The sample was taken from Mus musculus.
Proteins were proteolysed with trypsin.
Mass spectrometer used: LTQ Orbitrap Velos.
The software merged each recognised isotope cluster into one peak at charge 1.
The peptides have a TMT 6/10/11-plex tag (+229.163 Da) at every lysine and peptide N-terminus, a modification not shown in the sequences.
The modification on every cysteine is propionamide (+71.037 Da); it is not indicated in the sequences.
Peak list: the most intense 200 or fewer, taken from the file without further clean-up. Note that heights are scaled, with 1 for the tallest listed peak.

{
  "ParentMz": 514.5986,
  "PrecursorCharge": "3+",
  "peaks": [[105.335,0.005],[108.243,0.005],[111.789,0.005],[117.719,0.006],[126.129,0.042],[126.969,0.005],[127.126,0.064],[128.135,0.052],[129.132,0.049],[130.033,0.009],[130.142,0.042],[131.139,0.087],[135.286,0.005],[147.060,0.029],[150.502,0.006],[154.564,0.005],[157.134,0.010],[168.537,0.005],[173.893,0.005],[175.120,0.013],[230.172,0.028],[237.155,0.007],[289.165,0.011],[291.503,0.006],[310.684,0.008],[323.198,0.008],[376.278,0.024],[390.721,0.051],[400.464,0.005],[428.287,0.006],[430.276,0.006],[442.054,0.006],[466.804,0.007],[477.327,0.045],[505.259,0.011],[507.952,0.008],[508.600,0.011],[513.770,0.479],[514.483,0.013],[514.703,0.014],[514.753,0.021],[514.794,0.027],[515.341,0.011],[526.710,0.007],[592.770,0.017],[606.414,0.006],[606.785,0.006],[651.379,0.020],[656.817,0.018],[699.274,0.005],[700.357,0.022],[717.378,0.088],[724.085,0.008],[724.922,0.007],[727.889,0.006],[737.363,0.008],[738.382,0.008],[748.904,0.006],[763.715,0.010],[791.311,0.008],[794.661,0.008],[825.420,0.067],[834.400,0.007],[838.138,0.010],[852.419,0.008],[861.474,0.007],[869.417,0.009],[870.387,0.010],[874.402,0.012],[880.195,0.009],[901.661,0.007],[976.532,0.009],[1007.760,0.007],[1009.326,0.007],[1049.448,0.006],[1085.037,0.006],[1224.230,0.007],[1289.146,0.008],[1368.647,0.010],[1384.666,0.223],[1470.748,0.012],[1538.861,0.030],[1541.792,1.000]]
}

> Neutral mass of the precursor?
That works out to 1540.774 Da: (m/z − 1.00728) × 3.

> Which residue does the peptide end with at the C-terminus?
Lysine (K)

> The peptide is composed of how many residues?
Its length is 8 residues.

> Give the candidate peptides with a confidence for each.
SREDCCTK (0.99)

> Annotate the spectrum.
376.278 -> y1+, 477.327 -> y2+, 651.379 -> y3+, 825.420 -> y4+, 237.155 -> b2++, 717.378 -> b4+, 700.357 -> b4-NH3+, 874.402 -> b5-NH3+, 508.600 -> p-H2O+++, 1541.792 -> p+, 230.172 -> cleaved tag, 126.129 -> reporter ion, 127.126 -> reporter ion, 128.135 -> reporter ion, 129.132 -> reporter ion, 130.142 -> reporter ion, 131.139 -> reporter ion

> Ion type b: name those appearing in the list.
b2 and b4.